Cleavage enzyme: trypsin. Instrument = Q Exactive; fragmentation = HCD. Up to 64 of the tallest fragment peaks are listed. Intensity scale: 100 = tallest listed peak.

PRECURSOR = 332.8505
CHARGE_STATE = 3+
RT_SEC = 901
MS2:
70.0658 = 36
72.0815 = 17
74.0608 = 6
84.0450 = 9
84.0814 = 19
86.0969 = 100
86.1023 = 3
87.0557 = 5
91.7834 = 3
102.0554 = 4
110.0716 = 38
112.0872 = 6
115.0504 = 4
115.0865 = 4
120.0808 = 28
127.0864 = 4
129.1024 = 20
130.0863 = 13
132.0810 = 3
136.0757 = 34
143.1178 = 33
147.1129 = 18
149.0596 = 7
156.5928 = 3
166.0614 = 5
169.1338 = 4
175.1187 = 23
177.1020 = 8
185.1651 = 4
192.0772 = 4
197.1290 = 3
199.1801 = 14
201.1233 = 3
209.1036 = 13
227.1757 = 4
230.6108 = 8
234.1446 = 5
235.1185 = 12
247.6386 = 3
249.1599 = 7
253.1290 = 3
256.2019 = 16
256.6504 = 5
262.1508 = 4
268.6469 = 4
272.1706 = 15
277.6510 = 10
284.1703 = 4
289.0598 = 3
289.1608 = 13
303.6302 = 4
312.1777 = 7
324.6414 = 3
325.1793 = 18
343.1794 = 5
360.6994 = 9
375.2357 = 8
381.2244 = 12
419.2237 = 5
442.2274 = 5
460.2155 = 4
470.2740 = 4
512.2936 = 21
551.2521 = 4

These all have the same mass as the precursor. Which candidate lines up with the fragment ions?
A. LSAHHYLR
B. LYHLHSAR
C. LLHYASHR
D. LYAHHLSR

The peptide is LYAHHLSR (D).

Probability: 99%
Fragment annotation: immonium L/I at 86.10; immonium H at 110.07; immonium R-NH3 at 112.09; immonium Y at 136.08; y1+ at 175.12; a2+ at 249.16; y4++ at 256.65; y2+ at 262.15; y5++ at 325.18; y6++ at 360.70; y3+ at 375.24; y7++ at 442.23; y4+ at 512.29